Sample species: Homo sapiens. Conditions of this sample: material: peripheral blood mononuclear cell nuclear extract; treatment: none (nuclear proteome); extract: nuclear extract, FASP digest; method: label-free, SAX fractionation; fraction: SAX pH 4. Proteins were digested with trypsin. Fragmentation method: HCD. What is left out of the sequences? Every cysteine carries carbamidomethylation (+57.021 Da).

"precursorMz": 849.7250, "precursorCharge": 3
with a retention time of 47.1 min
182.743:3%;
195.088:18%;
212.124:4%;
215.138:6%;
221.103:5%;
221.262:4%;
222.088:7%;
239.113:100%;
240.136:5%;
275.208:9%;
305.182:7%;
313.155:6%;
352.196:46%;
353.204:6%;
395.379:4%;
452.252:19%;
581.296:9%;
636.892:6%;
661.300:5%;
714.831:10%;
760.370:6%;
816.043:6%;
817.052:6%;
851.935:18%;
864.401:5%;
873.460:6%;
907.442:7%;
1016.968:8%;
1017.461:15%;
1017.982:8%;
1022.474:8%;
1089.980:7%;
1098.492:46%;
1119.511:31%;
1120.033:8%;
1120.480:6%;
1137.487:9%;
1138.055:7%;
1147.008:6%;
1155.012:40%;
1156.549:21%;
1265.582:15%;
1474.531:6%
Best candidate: THIYSGTLMDYKDDEGTSEEKK, 0.99
Calculated monoisotopic mass: 2546.1483 Da
Intensity explained: 67%
Backbone bonds with an ion: 12 of 21
From protein: Tyrosine-protein kinase JAK1 (JAK1, P23458)
Location: 595-616
Species: Homo sapiens
Precursor neutral mass: 2546.153 Da
Assigned peaks:
b2	239.113
b3	352.196
y19^2	1098.492
y20^2	1155.012
b10	1119.511
y11	1265.582
y18^2 13C	1017.461
y12^2	714.831
y10	1137.487
y2	275.208
y9	1022.474
y18^2	1016.968
y8	907.442
y19-17^2	1089.980
internal TL	215.138
b8	873.460
y10-17	1120.480
b7	760.370
y21^3	816.043
b2-18	221.103